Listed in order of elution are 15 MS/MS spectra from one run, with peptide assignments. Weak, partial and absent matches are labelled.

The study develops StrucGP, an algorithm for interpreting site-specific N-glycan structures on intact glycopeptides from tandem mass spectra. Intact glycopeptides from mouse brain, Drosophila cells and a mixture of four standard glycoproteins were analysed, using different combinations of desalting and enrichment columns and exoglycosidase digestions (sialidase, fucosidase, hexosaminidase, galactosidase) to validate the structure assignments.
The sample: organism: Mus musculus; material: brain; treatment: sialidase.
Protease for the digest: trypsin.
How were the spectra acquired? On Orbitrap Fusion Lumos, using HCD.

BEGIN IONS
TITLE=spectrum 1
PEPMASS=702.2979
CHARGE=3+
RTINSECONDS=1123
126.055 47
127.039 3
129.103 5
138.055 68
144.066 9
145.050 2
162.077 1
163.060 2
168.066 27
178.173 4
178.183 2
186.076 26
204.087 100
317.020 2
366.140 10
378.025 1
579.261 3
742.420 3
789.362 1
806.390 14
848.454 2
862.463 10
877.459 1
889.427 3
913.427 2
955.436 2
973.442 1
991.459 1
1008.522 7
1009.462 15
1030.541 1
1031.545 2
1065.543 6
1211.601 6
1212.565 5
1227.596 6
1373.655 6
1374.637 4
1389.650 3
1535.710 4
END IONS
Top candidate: no reliable match

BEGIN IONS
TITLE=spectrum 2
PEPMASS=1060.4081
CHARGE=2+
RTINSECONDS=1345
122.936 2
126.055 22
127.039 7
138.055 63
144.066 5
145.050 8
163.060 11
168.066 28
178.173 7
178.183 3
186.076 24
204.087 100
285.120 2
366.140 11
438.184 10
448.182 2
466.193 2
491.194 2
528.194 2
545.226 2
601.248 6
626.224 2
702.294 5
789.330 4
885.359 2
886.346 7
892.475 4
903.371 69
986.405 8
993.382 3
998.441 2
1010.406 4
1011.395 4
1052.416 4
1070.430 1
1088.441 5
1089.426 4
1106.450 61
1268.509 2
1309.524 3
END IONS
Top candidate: NSTYC[Carbamidomethyl]MK plus an N-glycan near 1216 Da; its composition is open
Assignment confidence: 0.90
Annotated peaks: 438.184 y3 | 601.248 y4 | 702.294 y5 | 789.330 y6 | 466.193 b4 | 626.224 b5 | 285.120 b3-H2O | 448.182 b4-H2O | 138.055 HexNAc fragment oxonium | 144.066 HexNAc fragment oxonium | 168.066 HexNAc-2H2O oxonium | 186.076 HexNAc-H2O oxonium | 204.087 HexNAc oxonium | 366.140 HexHexNAc oxonium | 528.194 Hex2HexNAc oxonium | 903.371 Y0 | 1106.450 Y1 | 1309.524 Y2

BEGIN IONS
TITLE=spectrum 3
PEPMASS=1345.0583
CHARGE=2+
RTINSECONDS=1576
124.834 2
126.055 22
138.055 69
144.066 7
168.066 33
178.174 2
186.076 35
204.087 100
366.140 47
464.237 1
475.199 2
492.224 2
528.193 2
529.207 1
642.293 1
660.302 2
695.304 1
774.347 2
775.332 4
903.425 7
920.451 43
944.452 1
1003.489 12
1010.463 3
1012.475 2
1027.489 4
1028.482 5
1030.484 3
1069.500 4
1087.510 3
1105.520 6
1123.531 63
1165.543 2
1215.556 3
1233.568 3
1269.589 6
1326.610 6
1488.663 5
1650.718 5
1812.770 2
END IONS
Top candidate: LSVEC[Carbamidomethyl]ANK carrying about 1769 Da of N-glycan of unsettled composition
Assignment confidence: 0.90
Annotated peaks: 492.224 y4 | 660.302 b6 | 774.347 b7 | 475.199 y4-NH3 | 642.293 b6-H2O | 138.055 HexNAc fragment oxonium | 144.066 HexNAc fragment oxonium | 168.066 HexNAc-2H2O oxonium | 186.076 HexNAc-H2O oxonium | 204.087 HexNAc oxonium | 366.140 HexHexNAc oxonium | 528.193 Hex2HexNAc oxonium | 920.451 Y0 | 1123.531 Y1 | 1269.589 Y1+Fuc | 1326.610 Y2 | 1488.663 Y3 | 1650.718 Y4 | 1812.770 Y5

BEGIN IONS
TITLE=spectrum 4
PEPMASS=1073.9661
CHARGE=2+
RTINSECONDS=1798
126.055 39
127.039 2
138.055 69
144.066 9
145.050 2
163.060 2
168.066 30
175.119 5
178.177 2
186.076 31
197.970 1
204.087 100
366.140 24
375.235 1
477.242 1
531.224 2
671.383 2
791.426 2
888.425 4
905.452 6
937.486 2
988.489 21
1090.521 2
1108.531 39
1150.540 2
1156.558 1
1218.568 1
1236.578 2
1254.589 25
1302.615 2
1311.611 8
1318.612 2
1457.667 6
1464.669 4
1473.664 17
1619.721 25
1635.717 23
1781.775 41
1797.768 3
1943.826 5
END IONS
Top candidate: AMDNVTVR plus an N-glycan near 1241 Da; its composition is open
Assignment confidence: 0.90
Annotated peaks: 175.119 y1 | 375.235 y3 | 531.224 b5 | 138.055 HexNAc fragment oxonium | 144.066 HexNAc fragment oxonium | 168.066 HexNAc-2H2O oxonium | 186.076 HexNAc-H2O oxonium | 204.087 HexNAc oxonium | 366.140 HexHexNAc oxonium | 905.452 Y0 | 1108.531 Y1 | 1254.589 Y1+Fuc | 1311.611 Y2 | 1457.667 Y2+Fuc | 1473.664 Y3 | 1635.717 Y4 | 1797.768 Y5

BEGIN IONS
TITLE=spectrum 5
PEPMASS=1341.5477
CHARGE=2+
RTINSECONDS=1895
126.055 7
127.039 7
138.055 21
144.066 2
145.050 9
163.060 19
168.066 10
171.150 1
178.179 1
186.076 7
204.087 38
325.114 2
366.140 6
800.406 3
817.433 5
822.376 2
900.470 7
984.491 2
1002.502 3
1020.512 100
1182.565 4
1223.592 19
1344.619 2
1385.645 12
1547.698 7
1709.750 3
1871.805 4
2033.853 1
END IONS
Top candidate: not identified

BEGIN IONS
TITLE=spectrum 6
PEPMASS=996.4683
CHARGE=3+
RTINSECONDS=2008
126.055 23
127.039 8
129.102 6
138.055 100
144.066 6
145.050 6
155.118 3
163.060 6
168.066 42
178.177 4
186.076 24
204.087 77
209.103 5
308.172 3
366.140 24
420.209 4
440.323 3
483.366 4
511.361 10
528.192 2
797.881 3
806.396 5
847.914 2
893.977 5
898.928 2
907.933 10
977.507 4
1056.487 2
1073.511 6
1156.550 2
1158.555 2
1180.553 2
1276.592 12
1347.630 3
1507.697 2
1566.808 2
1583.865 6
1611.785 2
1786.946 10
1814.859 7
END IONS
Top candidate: no reliable match

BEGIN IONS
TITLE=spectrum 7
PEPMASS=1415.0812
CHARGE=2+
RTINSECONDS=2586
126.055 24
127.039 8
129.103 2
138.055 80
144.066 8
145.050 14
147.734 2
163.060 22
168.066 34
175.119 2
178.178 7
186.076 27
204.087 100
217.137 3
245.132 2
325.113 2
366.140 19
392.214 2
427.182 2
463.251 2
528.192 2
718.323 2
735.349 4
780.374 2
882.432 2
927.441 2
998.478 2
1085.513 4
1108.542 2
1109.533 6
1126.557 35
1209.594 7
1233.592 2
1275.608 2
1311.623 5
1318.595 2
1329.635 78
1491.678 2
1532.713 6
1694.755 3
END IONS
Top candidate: MLSAFN[Glycan:HexNAc2Hex8]ATSGK
Assignment confidence: 0.90
PTMs: an N-glycan of composition HexNAc2Hex8 on N6 | Bond coverage: 3 of 10 | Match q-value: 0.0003
Annotated peaks: 392.214 y4 | 463.251 y5 | 882.432 y9 | 245.132 b2 | 735.349 b7 | 129.103 y1-H2O | 718.323 b7-NH3 | 217.137 a2 | 138.055 HexNAc fragment oxonium | 144.066 HexNAc fragment oxonium | 168.066 HexNAc-2H2O oxonium | 186.076 HexNAc-H2O oxonium | 204.087 HexNAc oxonium | 366.140 HexHexNAc oxonium | 528.192 Hex2HexNAc oxonium | 1126.557 Y0 | 1329.635 Y1 | 1532.713 Y2 | 1694.755 Y3

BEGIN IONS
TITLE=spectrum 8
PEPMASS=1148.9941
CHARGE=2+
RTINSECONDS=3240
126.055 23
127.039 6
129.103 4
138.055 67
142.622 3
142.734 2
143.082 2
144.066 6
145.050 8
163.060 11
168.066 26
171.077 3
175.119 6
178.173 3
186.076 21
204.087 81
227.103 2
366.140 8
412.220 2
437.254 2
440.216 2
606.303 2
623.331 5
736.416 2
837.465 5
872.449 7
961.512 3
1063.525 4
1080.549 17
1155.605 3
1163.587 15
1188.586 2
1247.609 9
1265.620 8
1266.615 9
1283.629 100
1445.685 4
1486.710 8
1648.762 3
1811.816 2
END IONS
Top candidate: N[Glycan:HexNAc2Hex5]ETIWYVR
Assignment confidence: 0.90
PTMs: an N-glycan of composition HexNAc2Hex5 on N1 | Bond coverage: 5 of 7 | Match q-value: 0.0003
Annotated peaks: 175.119 y1 | 437.254 y3 | 623.331 y4 | 736.416 y5 | 837.465 y6 | 606.303 y4-NH3 | 440.216 b4-H2O | 138.055 HexNAc fragment oxonium | 144.066 HexNAc fragment oxonium | 168.066 HexNAc-2H2O oxonium | 186.076 HexNAc-H2O oxonium | 204.087 HexNAc oxonium | 366.140 HexHexNAc oxonium | 1080.549 Y0 | 1283.629 Y1 | 1486.710 Y2 | 1648.762 Y3

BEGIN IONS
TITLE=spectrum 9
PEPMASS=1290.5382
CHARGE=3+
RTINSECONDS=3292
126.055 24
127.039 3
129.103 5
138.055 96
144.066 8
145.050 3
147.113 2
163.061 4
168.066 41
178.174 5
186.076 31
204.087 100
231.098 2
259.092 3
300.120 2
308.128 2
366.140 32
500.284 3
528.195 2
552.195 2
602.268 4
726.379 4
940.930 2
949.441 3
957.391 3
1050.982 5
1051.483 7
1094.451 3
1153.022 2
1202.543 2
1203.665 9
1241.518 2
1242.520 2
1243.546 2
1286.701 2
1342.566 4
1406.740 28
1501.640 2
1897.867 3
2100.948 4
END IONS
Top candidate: GNGTLITFHSAFQC[Carbamidomethyl]C[Carbamidomethyl]GK carrying about 1972 Da of N-glycan of unsettled composition
Assignment confidence: 0.90
Annotated peaks: 147.113 y1 | 957.391 y8 | 1094.451 y9 | 1241.518 y10 | 1342.566 y11 | 129.103 y1-H2O | 138.055 HexNAc fragment oxonium | 144.066 HexNAc fragment oxonium | 168.066 HexNAc-2H2O oxonium | 186.076 HexNAc-H2O oxonium | 204.087 HexNAc oxonium | 366.140 HexHexNAc oxonium | 528.195 Hex2HexNAc oxonium | 949.441 Y0++ | 1050.982 Y1++ | 1897.867 Y0 | 2100.948 Y1 | 1051.483 Y1++ 13C | 1242.520 y10 13C

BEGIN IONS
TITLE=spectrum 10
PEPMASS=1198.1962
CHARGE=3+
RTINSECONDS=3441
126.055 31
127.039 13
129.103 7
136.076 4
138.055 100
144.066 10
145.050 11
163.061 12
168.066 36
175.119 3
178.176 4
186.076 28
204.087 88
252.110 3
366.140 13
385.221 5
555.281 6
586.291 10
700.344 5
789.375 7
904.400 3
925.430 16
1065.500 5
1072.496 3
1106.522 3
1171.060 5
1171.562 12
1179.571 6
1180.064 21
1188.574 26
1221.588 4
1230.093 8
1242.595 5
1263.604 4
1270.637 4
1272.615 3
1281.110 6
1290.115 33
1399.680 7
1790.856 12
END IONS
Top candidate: not identified

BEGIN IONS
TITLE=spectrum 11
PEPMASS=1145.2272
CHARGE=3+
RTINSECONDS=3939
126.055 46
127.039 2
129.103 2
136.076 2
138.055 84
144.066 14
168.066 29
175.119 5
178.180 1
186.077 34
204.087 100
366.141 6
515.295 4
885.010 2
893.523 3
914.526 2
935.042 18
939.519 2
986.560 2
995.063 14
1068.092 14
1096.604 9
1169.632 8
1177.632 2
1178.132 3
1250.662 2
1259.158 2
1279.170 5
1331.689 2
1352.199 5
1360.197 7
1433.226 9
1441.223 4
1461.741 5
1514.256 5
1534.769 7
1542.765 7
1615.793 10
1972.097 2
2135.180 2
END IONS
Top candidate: no confident match

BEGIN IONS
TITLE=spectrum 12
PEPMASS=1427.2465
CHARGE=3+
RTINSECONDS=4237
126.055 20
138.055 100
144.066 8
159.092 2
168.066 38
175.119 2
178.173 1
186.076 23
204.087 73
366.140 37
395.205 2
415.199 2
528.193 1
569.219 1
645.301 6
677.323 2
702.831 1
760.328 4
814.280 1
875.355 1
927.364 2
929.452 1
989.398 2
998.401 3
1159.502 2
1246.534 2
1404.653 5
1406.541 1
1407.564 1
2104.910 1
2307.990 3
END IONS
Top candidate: LDWLGNC[Carbamidomethyl]SGLNDDSYGYR with an N-glycan of about 2175 Da, composition not settled
Assignment confidence: 0.90
Annotated peaks: 175.119 y1 | 395.205 y3 | 645.301 y5 | 760.328 y6 | 875.355 y7 | 989.398 y8 | 1159.502 y10 | 1246.534 y11 | 415.199 b3 | 138.055 HexNAc fragment oxonium | 144.066 HexNAc fragment oxonium | 168.066 HexNAc-2H2O oxonium | 186.076 HexNAc-H2O oxonium | 204.087 HexNAc oxonium | 366.140 HexHexNAc oxonium | 528.193 Hex2HexNAc oxonium | 2104.910 Y0 | 2307.990 Y1 | 159.092 Imm-W

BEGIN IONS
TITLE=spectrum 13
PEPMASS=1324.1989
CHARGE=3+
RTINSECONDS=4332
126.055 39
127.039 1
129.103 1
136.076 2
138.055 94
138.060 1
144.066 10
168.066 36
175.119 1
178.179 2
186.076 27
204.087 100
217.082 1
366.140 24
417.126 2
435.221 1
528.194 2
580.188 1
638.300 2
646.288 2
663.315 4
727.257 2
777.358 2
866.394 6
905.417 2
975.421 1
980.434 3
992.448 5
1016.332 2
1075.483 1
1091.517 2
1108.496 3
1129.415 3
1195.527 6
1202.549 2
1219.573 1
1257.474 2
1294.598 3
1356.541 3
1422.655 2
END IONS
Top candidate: unassigned

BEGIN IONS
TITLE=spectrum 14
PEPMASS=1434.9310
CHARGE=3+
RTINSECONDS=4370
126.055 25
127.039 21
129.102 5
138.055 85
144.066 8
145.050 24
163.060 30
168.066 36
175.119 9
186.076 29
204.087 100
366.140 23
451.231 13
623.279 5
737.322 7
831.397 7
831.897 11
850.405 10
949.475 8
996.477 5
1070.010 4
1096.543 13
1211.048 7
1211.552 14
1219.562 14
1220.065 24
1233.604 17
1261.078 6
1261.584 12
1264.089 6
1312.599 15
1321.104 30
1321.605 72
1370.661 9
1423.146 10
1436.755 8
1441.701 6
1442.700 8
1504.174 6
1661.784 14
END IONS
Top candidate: DAN[Glycan:HexNAc2Hex9]FTLDGYAHHFVLNGDFER
Assignment confidence: 0.90
PTMs: an N-glycan of composition HexNAc2Hex9 on N3 | Bond coverage: 11 of 20 | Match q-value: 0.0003 | Species: Mus musculus
Annotated peaks: 175.119 y1 | 451.231 y3 | 623.279 y5 | 737.322 y6 | 850.405 y7 | 949.475 y8 | 1096.543 y9 | 1233.604 y10 | 1370.661 y11 | 1441.701 y12 | 1661.784 y14 | 831.397 y14++ | 138.055 HexNAc fragment oxonium | 144.066 HexNAc fragment oxonium | 168.066 HexNAc-2H2O oxonium | 186.076 HexNAc-H2O oxonium | 204.087 HexNAc oxonium | 366.140 HexHexNAc oxonium | 1219.562 Y0++ | 1321.104 Y1++ | 831.897 y14++ 13C | 1220.065 Y0++ 13C | 1321.605 Y1++ 13C | 1442.700 y12 13C

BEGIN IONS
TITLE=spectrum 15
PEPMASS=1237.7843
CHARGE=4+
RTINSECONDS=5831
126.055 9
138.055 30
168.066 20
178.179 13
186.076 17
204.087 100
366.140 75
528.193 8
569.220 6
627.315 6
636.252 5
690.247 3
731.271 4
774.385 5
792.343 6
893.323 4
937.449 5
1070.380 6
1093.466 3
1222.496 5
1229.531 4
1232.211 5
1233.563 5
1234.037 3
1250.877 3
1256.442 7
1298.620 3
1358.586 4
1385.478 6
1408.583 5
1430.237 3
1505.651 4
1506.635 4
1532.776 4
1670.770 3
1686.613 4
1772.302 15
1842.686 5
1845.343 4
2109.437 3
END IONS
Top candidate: not identified